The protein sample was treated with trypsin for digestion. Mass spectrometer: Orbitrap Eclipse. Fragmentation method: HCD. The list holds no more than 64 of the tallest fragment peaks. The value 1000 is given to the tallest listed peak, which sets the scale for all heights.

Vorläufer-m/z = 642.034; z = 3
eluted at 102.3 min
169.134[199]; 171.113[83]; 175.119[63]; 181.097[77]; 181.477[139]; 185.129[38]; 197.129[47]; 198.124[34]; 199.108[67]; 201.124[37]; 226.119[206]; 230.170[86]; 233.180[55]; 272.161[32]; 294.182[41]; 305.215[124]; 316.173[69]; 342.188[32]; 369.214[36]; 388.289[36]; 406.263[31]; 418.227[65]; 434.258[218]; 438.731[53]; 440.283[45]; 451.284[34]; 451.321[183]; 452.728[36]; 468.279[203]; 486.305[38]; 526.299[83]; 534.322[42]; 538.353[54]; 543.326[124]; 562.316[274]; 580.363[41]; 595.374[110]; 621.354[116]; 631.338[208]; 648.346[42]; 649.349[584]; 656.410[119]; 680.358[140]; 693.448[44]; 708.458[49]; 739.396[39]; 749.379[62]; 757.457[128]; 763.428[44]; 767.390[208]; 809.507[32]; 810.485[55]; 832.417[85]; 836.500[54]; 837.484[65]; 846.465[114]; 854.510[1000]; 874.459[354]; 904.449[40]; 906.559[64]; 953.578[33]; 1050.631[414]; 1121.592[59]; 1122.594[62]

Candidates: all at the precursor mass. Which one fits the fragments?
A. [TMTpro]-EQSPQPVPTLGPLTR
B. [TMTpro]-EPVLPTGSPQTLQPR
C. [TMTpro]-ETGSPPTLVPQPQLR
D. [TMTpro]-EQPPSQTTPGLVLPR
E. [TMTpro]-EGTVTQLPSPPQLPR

Answer A: [TMTpro]-EQSPQPVPTLGPLTR. Ion matches (b and y): 12 for A, 2 for B, 3 for C, 4 for D and 2 for E.

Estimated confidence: 0.99
Fragment assignments: 175.119 = y1, 486.305 = y4, 543.326 = y5, 656.410 = y6, 757.457 = y7, 854.510 = y8, 953.578 = y9, 1050.631 = y10, 434.258 = b1, 562.316 = b2, 649.349 = b3, 874.459 = b5, 526.299 = y5-NH3, 836.500 = y8-H2O, 837.484 = y8-NH3, 631.338 = b3-H2O, 406.263 = a1, 534.322 = a2, 621.354 = a3, 846.465 = a5, 169.134 = internal PV-CO, 171.113 = internal LG, 181.097 = internal PT-H2O, 197.129 = internal PV, 198.124 = internal PQ-CO, 199.108 = internal PT, 226.119 = internal PQ, 272.161 = internal TLG, 294.182 = internal PVP, 369.214 = internal PTLG, 305.215 = cleaved tag